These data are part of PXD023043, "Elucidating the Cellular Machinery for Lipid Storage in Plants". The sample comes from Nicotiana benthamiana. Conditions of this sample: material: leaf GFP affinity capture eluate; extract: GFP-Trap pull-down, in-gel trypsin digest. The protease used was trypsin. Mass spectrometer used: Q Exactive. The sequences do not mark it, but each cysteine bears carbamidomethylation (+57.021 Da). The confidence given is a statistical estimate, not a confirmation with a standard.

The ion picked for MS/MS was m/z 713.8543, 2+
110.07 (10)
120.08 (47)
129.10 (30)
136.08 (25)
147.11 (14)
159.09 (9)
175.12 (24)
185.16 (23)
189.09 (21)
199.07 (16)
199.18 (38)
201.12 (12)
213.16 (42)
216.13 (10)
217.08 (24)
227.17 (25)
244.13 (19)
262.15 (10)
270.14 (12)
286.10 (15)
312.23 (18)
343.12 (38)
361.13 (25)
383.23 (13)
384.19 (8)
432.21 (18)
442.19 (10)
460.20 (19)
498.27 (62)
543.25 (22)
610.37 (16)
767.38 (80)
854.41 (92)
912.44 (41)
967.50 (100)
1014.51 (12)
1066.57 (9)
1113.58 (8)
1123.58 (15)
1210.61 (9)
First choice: DTSGVLSPFNFSR
Match confidence: very strong, 99%
PTMs: none | Elemental formula: C63H95N17O21 | Calculated mass: 1425.6888 Da | Precursor mass error: +3.6 ppm | Backbone bonds with an ion: 8 of 12 | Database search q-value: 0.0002 | Order taken from the database: D1-T2, P8-F11
Fragment matches: 120.08 is Imm-F, 175.12 is y(1), 185.16 is int. VL-28, 189.09 is a(2), 199.07 is b(2)-18, 201.12 is int. LS, 213.16 is int. VL, 217.08 is b(2), 244.13 is int. SGV, 262.15 is y(2), 286.10 is b(3)-18, 343.12 is b(4)-18, 361.13 is b(4), 432.21 is a(5), 442.19 is b(5)-18, 460.20 is b(5), 767.38 is y(6), 854.41 is y(7), 967.50 is y(8), 1066.57 is y(9), 1123.58 is y(10), 1210.61 is y(11)